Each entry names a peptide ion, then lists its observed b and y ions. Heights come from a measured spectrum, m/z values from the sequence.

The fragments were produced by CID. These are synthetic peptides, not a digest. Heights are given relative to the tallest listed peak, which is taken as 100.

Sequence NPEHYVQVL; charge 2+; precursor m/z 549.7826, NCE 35
[484.235,100] [b8 2+]
[868.395,26] [b7]
[434.701,24] [b7 2+]
[740.336,14] [b6]
[231.170,8] [y2]
[967.463,7] [b8]
[359.229,5] [y3]
[492.761,4] [y8 2+]
[341.146,3] [b3]
[641.268,1] [b5]
[758.420,1] [y6]
[478.204,1] [b4]
[458.297,1] [y4]
[621.361,1] [y5]
[887.462,1] [y7]
[212.103,1] [b2]
[444.235,1] [y7 2+]
[984.515,1] [y8]
[321.138,1] [b5 2+]

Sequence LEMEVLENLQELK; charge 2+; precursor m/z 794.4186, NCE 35
[986.552,100] [y8]
[873.468,79] [y7]
[744.425,53] [y6]
[1085.620,38] [y9]
[673.355,33] [y11 2+]
[715.370,32] [b6]
[517.298,31] [y4]
[1071.539,29] [b9]
[602.285,29] [b5]
[1199.598,26] [b10]
[1441.724,23] [b12]
[844.412,23] [b7]
[389.239,18] [y3]
[1328.640,17] [b11]
[1214.663,16] [y10]
[1345.703,15] [y11]
[630.382,13] [y5]
[503.217,12] [b4]
[958.455,7] [b8]
[243.134,7] [b2]
[260.197,6] [y2]
[374.174,5] [b3]
[737.877,2] [y12 2+]
[543.314,1] [y9 2+]
[437.237,1] [y7 2+]
[607.835,1] [y10 2+]
[493.779,1] [y8 2+]
[1474.746,1] [y12]

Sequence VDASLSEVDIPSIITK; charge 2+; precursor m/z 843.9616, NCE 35
[658.413,100] [y6]
[886.524,47] [y8]
[1201.667,43] [y11]
[1029.510,36] [b10]
[985.593,36] [y9]
[1114.635,18] [y10]
[771.497,16] [y7]
[801.399,13] [b8]
[916.426,13] [b9]
[702.330,12] [b7]
[1326.679,8] [b13]
[361.245,7] [y3]
[486.256,6] [b5]
[1439.763,6] [b14]
[1314.751,5] [y12]
[736.914,3] [y14 2+]
[1401.784,2] [y13]
[1540.810,2] [b15]
[561.361,2] [y5]
[248.160,1] [y2]
[474.329,1] [y4]
[573.288,1] [b6]
[373.172,1] [b4]
[1126.563,1] [b11]
[1213.595,1] [b12]
[286.140,1] [b3]
[701.395,1] [y13 2+]
[601.337,1] [y11 2+]
[794.427,1] [y15 2+]
[1472.821,1] [y14]
[493.300,1] [y9 2+]
[1587.848,1] [y15]

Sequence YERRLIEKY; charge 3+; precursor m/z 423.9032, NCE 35
[553.819,100] [y8 2+]
[544.814,57] [b8 2+]
[480.767,27] [b7 2+]
[489.298,13] [y7 2+]
[182.081,13] [y1]
[293.113,4] [b2]
[303.161,3] [b4 2+]
[310.176,3] [y2]
[416.245,2] [b6 2+]
[359.703,1] [b5 2+]
[665.387,1] [y5]
[333.197,1] [y5 2+]
[449.214,1] [b3]
[605.315,1] [b4]
[439.219,1] [y3]
[552.303,1] [y4]
[411.248,1] [y6 2+]
[718.399,1] [b5]
[225.111,1] [b3 2+]
[960.526,1] [b7]
[831.484,1] [b6]
[821.488,1] [y6]
[220.113,1] [y3 2+]

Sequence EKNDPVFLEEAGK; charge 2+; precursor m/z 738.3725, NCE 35
[989.530,100] [y9]
[1218.600,29] [y11]
[793.409,28] [y7]
[487.215,24] [b4]
[646.341,16] [y6]
[673.851,15] [y12 2+]
[1104.557,14] [y10]
[665.320,13] [b12 2+]
[533.257,12] [y5]
[404.214,6] [y4]
[1201.573,5] [b10]
[275.171,5] [y3]
[1072.531,4] [b9]
[683.336,4] [b6]
[830.404,4] [b7]
[943.488,4] [b8]
[892.477,4] [y8]
[372.188,4] [b3]
[1329.632,3] [b12]
[1272.611,3] [b11]
[258.145,2] [b2]
[636.809,2] [b11 2+]
[495.269,1] [y9 2+]
[397.208,1] [y7 2+]
[584.267,1] [b5]
[609.804,1] [y11 2+]
[601.290,1] [b10 2+]
[472.248,1] [b8 2+]
[552.782,1] [y10 2+]
[1346.695,1] [y12]
[342.172,1] [b6 2+]
[446.742,1] [y8 2+]

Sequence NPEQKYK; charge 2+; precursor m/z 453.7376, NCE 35
[396.716,100] [y6 2+]
[566.330,17] [y4]
[310.176,13] [y2]
[695.372,11] [y5]
[792.425,9] [y6]
[760.362,8] [b6]
[438.271,7] [y3]
[341.146,6] [b3]
[212.103,5] [b2]
[147.113,5] [y1]
[597.299,4] [b5]
[348.190,3] [y5 2+]
[469.204,2] [b4]
[380.685,1] [b6 2+]
[283.668,1] [y4 2+]

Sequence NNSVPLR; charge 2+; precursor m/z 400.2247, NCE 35
[385.256,100] [y3]
[571.356,93] [y5]
[229.093,50] [b2]
[484.324,40] [y4]
[316.125,14] [b3]
[415.194,9] [b4]
[343.203,8] [y6 2+]
[175.119,3] [y1]
[288.203,2] [y2]
[685.399,1] [y6]
[625.330,1] [b6]
[512.246,1] [b5]
[242.666,1] [y4 2+]
[286.182,1] [y5 2+]

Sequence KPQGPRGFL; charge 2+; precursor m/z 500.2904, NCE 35
[492.293,100] [y4]
[434.743,84] [b8 2+]
[436.243,71] [y8 2+]
[871.478,55] [y8]
[646.367,32] [y6]
[226.155,22] [b2]
[774.426,17] [y7]
[336.192,15] [y3]
[354.214,8] [b3]
[589.346,6] [y5]
[868.479,4] [b8]
[332.698,4] [b6 2+]
[361.209,3] [b7 2+]
[411.235,2] [b4]
[279.170,1] [y2]
[721.410,1] [b7]
[664.389,1] [b6]
[323.687,1] [y6 2+]
[295.176,1] [y5 2+]
[206.121,1] [b4 2+]
[246.650,1] [y4 2+]
[508.288,1] [b5]

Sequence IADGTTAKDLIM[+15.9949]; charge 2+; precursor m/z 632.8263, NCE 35
[1099.599,100] [b11]
[550.303,53] [b11 2+]
[807.428,37] [y7]
[986.515,35] [b10]
[706.380,30] [y6]
[279.137,21] [y2]
[1080.524,19] [y10]
[559.272,17] [b6]
[965.497,12] [y9]
[458.225,12] [b5]
[576.284,9] [y11 2+]
[908.476,8] [y8]
[300.155,8] [b3]
[507.248,7] [y4]
[758.404,7] [b8]
[873.431,6] [b9]
[493.761,6] [b10 2+]
[540.766,5] [y10 2+]
[357.177,5] [b4]
[392.221,3] [y3]
[483.252,3] [y9 2+]
[185.128,2] [b2]
[1151.561,2] [y11]
[437.219,1] [b9 2+]
[404.218,1] [y7 2+]
[635.343,1] [y5]

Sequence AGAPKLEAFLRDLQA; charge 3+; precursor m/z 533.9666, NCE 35
[755.922,100] [b14 2+]
[691.893,44] [b13 2+]
[700.898,21] [y12 2+]
[467.261,14] [y8 2+]
[499.787,13] [b10 2+]
[577.838,9] [b11 2+]
[443.245,6] [b9 2+]
[635.351,6] [b12 2+]
[738.414,6] [b8]
[200.103,5] [b3]
[602.326,4] [y5]
[885.483,4] [b9]
[715.410,3] [y6]
[218.114,3] [y2]
[369.711,3] [b8 2+]
[431.743,2] [y7 2+]
[446.225,2] [y4]
[667.377,2] [b7]
[764.928,1] [y14 2+]
[736.417,1] [y13 2+]
[358.208,1] [y6 2+]
[334.192,1] [b7 2+]
[331.198,1] [y3]
[862.478,1] [y7]
[425.251,1] [b5]
[297.156,1] [b4]
[538.335,1] [b6]
[213.129,1] [b5 2+]
[933.515,1] [y8]
[588.325,1] [y10 2+]

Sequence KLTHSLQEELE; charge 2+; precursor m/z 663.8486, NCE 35
[590.322,100] [b10 2+]
[533.780,27] [b9 2+]
[1066.553,16] [b9]
[808.468,10] [b7]
[567.325,8] [b5]
[937.510,8] [b8]
[480.293,7] [b4]
[261.145,6] [y2]
[680.409,5] [b6]
[599.801,5] [y10 2+]
[469.259,4] [b8 2+]
[519.230,4] [y4]
[647.288,4] [y5]
[1198.595,3] [y10]
[984.463,3] [y8]
[1179.637,3] [b10]
[1085.511,2] [y9]
[847.404,2] [y7]
[760.372,1] [y6]
[343.234,1] [b3]
[404.737,1] [b7 2+]
[242.186,1] [b2]
[390.187,1] [y3]
[543.259,1] [y9 2+]
[340.708,1] [b6 2+]
[284.166,1] [b5 2+]

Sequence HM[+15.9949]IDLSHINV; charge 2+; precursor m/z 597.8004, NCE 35
[425.697,100] [b7 2+]
[539.261,81] [b9 2+]
[482.239,74] [b8 2+]
[482.272,74] [y4]
[910.499,24] [y8]
[850.388,24] [b7]
[963.472,22] [b8]
[713.329,14] [b6]
[513.213,14] [b4]
[285.102,13] [b2]
[285.156,13] [y5 2+]
[1057.535,13] [y9]
[682.388,10] [y6]
[569.304,10] [y5]
[232.129,9] [y2]
[797.415,8] [y7]
[626.297,7] [b5]
[345.213,6] [y3]
[529.271,5] [y9 2+]
[398.186,3] [b3]
[399.211,1] [y7 2+]
[357.168,1] [b6 2+]
[455.753,1] [y8 2+]
[1077.515,1] [b9]

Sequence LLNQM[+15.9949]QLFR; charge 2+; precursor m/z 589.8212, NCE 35
[476.737,100] [y7 2+]
[952.467,37] [y7]
[322.187,29] [y2]
[710.365,20] [y5]
[533.279,18] [y8 2+]
[563.330,14] [y4]
[838.424,13] [y6]
[857.455,11] [b7]
[435.271,9] [y3]
[227.175,7] [b2]
[1004.523,6] [b8]
[469.277,4] [b4]
[744.371,4] [b6]
[341.218,4] [b3]
[175.119,3] [y1]
[419.716,3] [y6 2+]
[616.312,3] [b5]
[1065.551,1] [y8]
[355.686,1] [y5 2+]
[282.169,1] [y4 2+]